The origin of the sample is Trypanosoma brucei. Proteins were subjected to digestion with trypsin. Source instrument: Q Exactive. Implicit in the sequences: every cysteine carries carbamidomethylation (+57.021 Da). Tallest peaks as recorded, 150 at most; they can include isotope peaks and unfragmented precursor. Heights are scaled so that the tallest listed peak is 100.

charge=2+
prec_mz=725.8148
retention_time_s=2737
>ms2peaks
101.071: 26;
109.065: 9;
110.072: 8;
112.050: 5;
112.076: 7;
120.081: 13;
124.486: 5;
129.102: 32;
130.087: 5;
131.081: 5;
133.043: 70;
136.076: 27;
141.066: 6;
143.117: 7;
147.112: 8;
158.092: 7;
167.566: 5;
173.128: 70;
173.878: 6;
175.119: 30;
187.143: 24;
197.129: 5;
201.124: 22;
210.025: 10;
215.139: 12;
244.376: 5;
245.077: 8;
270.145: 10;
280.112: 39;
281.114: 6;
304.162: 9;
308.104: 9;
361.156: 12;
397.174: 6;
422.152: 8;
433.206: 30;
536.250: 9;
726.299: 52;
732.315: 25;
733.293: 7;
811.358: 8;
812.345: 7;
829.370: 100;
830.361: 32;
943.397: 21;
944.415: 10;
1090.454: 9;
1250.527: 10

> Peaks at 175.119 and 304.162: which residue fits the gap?
The observed gap, 129.043, agrees with the residue mass of glutamate (E), 129.043.

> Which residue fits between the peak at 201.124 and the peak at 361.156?
The separation is 160.032, consistent with cysteine (C) with carbamidomethylation at residue mass 160.031.

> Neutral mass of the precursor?
1449.615 Da, found by subtracting 1.00728 from the m/z and multiplying the difference by 2.

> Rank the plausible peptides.
1. TVCFNPPSDEER (99%)

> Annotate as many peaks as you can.
* 120.081 = imm. F
* 133.043 = imm. C(cam)
* 158.092 = y1-NH3
* 173.128 = a2
* 175.119 = y1
* 201.124 = b2
* 245.077 = int(DE)
* 304.162 = y2
* 361.156 = b3
* 397.174 = int(PPSD)
* 422.152 = int(CFN)
* 433.206 = y3
* 732.315 = y6
* 811.358 = y7-H2O
* 812.345 = y7-NH3
* 829.370 = y7
* 943.397 = y8
* 1250.527 = y10

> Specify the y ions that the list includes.
y1, y2, y3, y6, y7, y8 and y10.